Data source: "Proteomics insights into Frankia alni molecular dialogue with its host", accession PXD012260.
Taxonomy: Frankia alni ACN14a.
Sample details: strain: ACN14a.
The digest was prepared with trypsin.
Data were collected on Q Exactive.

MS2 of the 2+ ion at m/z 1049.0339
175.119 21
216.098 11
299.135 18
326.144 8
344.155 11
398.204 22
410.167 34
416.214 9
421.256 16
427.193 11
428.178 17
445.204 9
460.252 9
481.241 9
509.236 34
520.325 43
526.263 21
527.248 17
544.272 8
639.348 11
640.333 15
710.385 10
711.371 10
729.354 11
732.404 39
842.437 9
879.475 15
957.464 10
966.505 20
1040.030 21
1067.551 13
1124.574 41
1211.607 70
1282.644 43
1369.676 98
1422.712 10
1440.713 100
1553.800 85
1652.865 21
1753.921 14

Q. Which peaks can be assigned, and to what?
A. 175.12 y1, 216.10 b2, 326.14 b4-H2O, 344.16 b4, 421.26 y3, 427.19 b5-H2O, 428.18 b5-NH3, 445.20 b5, 520.33 y4, 526.26 b6-H2O, 527.25 b6-NH3, 544.27 b6, 639.35 b7-H2O, 640.33 b7-NH3, 710.39 b8-H2O, 711.37 b8-NH3, 732.40 y6, 879.48 y7, 966.51 y8, 1040.03 parent-H2O^2, 1067.55 y9, 1124.57 y10, 1211.61 y11, 1282.64 y12, 1369.68 y13, 1422.71 y14-H2O, 1440.71 y14, 1553.80 y15, 1652.87 y16, 1753.92 y17

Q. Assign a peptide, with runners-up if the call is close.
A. {"QSGATVLASASGTSFPDVFVR": "firm"}

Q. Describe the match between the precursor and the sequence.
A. Against the calculated m/z of 1049.0342, the error is -0.3 ppm.

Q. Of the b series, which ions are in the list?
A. b2, b4, b5 and b6.